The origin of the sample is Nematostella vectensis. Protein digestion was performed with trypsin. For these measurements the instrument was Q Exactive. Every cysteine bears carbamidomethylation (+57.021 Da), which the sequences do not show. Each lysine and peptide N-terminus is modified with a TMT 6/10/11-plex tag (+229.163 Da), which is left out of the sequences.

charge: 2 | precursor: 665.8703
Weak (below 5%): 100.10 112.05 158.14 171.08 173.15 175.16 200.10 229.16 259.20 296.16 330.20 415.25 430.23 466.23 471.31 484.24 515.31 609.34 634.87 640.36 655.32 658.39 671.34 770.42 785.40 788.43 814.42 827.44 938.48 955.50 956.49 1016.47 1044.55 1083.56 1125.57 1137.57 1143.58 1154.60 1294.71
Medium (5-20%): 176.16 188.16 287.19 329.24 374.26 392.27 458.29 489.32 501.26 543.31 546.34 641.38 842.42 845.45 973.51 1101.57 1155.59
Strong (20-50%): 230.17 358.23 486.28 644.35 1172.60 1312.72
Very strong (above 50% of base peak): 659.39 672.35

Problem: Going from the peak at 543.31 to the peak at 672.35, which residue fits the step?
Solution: The residue matching the gap of 129.04 is glutamate (E), residue mass 129.04.

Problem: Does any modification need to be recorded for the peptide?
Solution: Yes, modified as follows: oxidation on P6 and oxidation on P8.

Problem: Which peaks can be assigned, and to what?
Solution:
489.32,y2 +P[Oxidation]K
546.34,y3 +G
659.39,y4 +P[Oxidation]
330.20,y4 2+
788.43,y5 +E
845.45,y6 +G
973.51,y7 +Q
1044.55,y8 +A
287.19,b1 +G
358.23,b2 +A
486.28,b3 +Q
543.31,b4 +G
672.35,b5 +E
785.40,b6 +P[Oxidation]
842.42,b7 +G
471.31,y2-H2O
641.38,y4-H2O
770.42,y5-H2O
827.44,y6-H2O
955.50,y7-H2O
956.49,y7-NH3
655.32,b5-NH3
259.20,a1
458.29,a3
515.31,a4
644.35,a5
814.42,a7
171.08,internal-P[Oxidation]G
200.10,internal-AQ
230.17,cleaved tag

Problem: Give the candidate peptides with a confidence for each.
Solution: GAQGEP[Oxidation]GP[Oxidation]K
Estimated probability: 90%

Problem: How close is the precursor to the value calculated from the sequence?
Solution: From the calculated m/z, 665.8720, an error of -2.5 ppm follows.

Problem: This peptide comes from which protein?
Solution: Laminin G domain-containing protein (NEMVEDRAFT_v1g205490, A7S1U8), residues 481 to 489.

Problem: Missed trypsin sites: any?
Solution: No, none.

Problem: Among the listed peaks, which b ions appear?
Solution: b1, b2, b3, b4, b5, b6 and b7.